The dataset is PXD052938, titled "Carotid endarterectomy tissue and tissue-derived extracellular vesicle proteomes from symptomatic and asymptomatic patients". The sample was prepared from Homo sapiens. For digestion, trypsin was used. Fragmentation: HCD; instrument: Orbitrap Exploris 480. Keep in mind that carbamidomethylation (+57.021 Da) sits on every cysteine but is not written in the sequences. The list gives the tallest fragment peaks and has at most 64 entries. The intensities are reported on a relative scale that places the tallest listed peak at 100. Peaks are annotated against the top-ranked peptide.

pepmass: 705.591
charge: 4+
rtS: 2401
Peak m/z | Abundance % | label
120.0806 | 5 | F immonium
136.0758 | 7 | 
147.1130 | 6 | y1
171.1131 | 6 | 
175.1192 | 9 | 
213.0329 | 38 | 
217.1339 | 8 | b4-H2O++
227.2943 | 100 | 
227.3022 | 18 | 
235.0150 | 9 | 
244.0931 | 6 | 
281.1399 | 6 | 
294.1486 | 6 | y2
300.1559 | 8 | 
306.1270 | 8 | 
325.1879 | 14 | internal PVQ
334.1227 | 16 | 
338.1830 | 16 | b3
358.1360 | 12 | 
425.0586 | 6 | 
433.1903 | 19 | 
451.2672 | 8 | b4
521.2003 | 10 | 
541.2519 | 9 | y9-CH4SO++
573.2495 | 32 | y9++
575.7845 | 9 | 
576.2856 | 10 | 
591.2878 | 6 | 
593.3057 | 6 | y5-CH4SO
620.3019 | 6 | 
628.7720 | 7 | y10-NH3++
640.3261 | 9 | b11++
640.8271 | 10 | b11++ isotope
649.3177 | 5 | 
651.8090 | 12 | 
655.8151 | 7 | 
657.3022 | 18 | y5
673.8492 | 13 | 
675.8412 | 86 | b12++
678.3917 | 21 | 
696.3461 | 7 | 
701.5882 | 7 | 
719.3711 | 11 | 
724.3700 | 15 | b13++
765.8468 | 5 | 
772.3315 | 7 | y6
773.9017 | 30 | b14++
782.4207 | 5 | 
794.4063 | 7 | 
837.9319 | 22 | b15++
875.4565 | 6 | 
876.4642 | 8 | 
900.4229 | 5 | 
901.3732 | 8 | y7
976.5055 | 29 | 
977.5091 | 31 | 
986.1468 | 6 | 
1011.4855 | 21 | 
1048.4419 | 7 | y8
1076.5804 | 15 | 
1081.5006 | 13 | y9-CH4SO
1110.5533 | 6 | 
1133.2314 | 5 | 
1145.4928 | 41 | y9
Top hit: SIHLSDERNLNAPVQPFEDPEHM[Oxidation]K (99%)
Modifications: oxidation on M23
Intensity explained: 41%
Cleavages seen: 13 of 23
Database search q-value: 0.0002
From protein: Prolow-density lipoprotein receptor-related protein 1 (LRP1, Q07954)
Protein positions: 2211-2234
Observed mass: 2818.335 Da
Residues the ladder does not order: S1-H3, S5-N11, P20-H22